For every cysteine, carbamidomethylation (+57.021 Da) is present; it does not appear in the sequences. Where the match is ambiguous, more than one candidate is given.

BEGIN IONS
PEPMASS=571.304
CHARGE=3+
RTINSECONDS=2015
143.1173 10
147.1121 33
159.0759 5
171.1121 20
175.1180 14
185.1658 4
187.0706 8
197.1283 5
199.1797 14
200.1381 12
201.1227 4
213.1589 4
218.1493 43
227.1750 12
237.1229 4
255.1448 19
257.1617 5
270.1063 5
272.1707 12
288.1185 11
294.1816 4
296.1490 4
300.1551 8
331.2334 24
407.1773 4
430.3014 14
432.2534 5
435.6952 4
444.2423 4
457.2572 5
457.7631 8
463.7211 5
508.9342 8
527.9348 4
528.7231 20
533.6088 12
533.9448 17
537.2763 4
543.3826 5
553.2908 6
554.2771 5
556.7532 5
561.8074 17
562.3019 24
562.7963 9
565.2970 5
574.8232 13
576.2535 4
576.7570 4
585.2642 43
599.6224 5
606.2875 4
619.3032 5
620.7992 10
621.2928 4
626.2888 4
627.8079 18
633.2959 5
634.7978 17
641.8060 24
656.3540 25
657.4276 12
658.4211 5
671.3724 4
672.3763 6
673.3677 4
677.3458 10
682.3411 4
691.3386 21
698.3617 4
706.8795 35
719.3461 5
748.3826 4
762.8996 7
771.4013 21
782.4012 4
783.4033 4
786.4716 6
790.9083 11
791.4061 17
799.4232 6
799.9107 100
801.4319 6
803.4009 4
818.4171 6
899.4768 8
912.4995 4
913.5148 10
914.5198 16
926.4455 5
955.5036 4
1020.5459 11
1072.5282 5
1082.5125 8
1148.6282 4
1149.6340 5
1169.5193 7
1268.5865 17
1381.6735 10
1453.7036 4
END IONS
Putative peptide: LGETYKD[Dehydrated]HENIVIAK (confidence 0.90)
Mods: dehydration on D7
Formula: C77H122N20O24
Calculated mass: 1710.8941 Da
Share of listed intensity explained: 58%
Bond coverage: 13 of 14
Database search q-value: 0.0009
Protein match: Protein disulfide-isomerase (P4HB, P07237)
Position in protein: 410-424
Peak assignments: y1 at 147.1121 | y2 at 218.1493 | y3 at 331.2334 | y4 at 430.3014 | y5 at 543.3826 | y6 at 657.4276 | y7 at 786.4716 | y9 at 1020.5459 | y10(2+) at 574.8232 | y11(2+) at 656.3540 | y12(2+) at 706.8795 | y13(2+) at 771.4013 | y14(2+) at 799.9107 | y14(3+) at 533.6088 | b2 at 171.1121 | b3 at 300.1551 | b8(2+) at 463.7211 | b10 at 1169.5193 | b10(2+) at 585.2642 | b11(2+) at 641.8060 | b12 at 1381.6735 | b12(2+) at 691.3386 | b14(2+) at 783.4033 | y2-H2O at 200.1381 | y2-NH3 at 201.1227 | y12-NH3(2+) at 698.3617 | y14-H2O(2+) at 790.9083 | b10-H2O(2+) at 576.2535 | b11-NH3(2+) at 633.2959 | b12-H2O(2+) at 682.3411 | a2 at 143.1173 | precursor-H2O(3+) at 565.2970 | internal-GE-CO at 159.0759 | internal-IV-CO at 185.1658 | internal-GE at 187.0706 | internal-IV at 213.1589 | internal-GET-H2O at 270.1063 | internal-GET at 288.1185 | y14(3+) M+1 at 533.9448 | b10-H2O(2+) M+1 at 576.7570 | y14-H2O(2+) M+1 at 791.4061

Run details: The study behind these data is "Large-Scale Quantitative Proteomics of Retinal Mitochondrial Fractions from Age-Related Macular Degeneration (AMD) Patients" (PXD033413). Taxonomy: Homo sapiens. Sample details: material: retinal pigment epithelium, organelle-enriched fraction; clinical group: no AMD (Minnesota Grading System stage 1). Digestion: trypsin. Note that the instrument was Orbitrap Fusion Lumos.